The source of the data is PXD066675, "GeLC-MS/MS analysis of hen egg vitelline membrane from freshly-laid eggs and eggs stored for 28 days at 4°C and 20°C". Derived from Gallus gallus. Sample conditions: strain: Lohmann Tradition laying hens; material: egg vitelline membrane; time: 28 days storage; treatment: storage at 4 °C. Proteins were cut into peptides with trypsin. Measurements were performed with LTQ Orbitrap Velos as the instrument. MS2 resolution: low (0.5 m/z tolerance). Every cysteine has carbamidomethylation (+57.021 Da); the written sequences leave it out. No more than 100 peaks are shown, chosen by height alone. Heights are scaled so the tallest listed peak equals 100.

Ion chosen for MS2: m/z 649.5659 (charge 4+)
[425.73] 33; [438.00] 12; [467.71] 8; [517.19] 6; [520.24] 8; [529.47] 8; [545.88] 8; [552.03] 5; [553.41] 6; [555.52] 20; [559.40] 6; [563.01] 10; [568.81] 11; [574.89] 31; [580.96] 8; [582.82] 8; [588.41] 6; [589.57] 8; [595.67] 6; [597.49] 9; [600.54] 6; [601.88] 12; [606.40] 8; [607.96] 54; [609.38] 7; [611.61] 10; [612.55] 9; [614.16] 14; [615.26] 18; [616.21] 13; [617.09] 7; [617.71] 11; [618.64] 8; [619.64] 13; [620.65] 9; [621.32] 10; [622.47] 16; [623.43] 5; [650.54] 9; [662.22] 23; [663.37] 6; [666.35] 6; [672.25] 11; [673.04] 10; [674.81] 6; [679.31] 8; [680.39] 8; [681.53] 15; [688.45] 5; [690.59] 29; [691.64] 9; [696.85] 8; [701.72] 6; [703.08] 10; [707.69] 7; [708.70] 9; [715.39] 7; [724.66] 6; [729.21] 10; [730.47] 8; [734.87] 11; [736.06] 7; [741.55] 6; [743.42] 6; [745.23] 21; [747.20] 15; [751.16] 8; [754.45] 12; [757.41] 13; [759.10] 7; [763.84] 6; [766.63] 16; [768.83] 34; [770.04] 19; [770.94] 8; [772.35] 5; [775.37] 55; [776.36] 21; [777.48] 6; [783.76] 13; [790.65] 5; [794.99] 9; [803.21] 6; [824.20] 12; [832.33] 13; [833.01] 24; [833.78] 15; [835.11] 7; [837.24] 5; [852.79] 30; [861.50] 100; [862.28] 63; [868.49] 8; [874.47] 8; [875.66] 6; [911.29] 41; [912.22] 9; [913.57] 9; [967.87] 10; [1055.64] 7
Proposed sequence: CSDEAVLVGDGLSW[Oxidation]GRFGPWSKR
Estimated confidence: toss-up
Close rivals: CSDEAVLVGDGLSWGRFGP[Oxidation]WSKR - long shot; CSDEAVLVGDGLSWGRFGPW[Oxidation]SKR - long shot
The fragments leave the site open.
Neutral mass: 2594.234 Da
Explained peaks (top candidate):
* 730.47 = y(6)
* 690.59 = y(11)^2
* 833.01 = y(14)^2
* 861.50 = y(15)^2
* 574.89 = y(15)^3
* 911.29 = y(16)^2
* 607.96 = y(16)^3
* 662.22 = b(6)
* 874.47 = b(8)
* 775.37 = b(7) or y(13)^2
* 663.37 = b(6) M+1